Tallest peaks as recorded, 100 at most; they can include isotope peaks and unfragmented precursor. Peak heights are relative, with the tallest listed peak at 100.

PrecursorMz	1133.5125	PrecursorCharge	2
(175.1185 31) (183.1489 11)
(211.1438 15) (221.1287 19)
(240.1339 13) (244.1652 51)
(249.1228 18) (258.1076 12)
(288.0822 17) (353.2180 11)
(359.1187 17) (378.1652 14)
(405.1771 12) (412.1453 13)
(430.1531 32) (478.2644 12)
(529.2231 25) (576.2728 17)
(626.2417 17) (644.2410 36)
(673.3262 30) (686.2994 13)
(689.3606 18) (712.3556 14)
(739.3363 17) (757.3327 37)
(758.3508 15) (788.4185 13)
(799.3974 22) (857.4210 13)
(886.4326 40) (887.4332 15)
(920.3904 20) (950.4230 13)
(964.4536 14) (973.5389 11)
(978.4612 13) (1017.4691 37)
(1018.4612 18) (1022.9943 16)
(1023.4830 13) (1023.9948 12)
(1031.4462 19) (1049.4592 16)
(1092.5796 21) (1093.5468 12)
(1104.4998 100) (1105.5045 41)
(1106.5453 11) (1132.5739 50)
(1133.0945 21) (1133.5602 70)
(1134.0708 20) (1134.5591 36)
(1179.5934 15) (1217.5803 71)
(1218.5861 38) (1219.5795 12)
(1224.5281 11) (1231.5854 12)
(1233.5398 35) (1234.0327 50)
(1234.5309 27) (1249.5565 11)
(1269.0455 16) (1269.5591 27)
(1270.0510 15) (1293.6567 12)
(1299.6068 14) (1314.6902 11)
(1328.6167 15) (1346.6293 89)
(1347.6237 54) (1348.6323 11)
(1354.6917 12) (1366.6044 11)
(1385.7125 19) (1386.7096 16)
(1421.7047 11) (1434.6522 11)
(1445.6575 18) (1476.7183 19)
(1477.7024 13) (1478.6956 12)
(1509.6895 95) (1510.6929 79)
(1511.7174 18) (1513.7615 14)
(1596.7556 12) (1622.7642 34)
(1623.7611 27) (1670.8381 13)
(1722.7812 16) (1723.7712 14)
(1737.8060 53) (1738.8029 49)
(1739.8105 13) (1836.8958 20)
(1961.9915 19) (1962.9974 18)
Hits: {"AADGDVDLYELSMSSSFSFPK": "high, 99%"}
Elemental formula: C100H148N22O36S
Calculated monoisotopic mass: 2265.0147 Da
Precursor mass error: -1.9 ppm
Explained intensity: 53%
Precursor neutral mass: 2265.010 Da
Assigned peaks: 244.1652 -> y2 +PK | 478.2644 -> y4 +SF | 712.3556 -> y6 +SF | 799.3974 -> y7 +S | 886.4326 -> y8 +S | 1017.4691 -> y9 +M | 1104.4998 -> y10 +S | 1217.5803 -> y11 +L | 1346.6293 -> y12 +E | 1509.6895 -> y13 +Y | 1622.7642 -> y14 +L | 1737.8060 -> y15 +D | 1836.8958 -> y16 +V | 258.1076 -> b3 +AAD | 430.1531 -> b5 +GD | 529.2231 -> b6 +V | 644.2410 -> b7 +D | 757.3327 -> b8 +L | 920.3904 -> b9 +Y | 1249.5565 -> b12 +ELS | 1328.6167 -> y12-H2O | 412.1453 -> b5-H2O | 626.2417 -> b7-H2O | 739.3363 -> b8-H2O | 1031.4462 -> b10-H2O | 288.0822 -> int DGD | 359.1187 -> int ADGD | 887.4332 -> y8+i | 1105.5045 -> y10+i | 1218.5861 -> y11+i | 1219.5795 -> y11+2i | 1347.6237 -> y12+i | 1348.6323 -> y12+2i | 1510.6929 -> y13+i | 1623.7611 -> y14+i | 1738.8029 -> y15+i | 1739.8105 -> y15+2i

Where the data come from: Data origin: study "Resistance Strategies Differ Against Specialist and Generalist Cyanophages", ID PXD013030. The digestion used trypsin. Spectra were acquired by HCD fragmentation; the instrument was Q Exactive.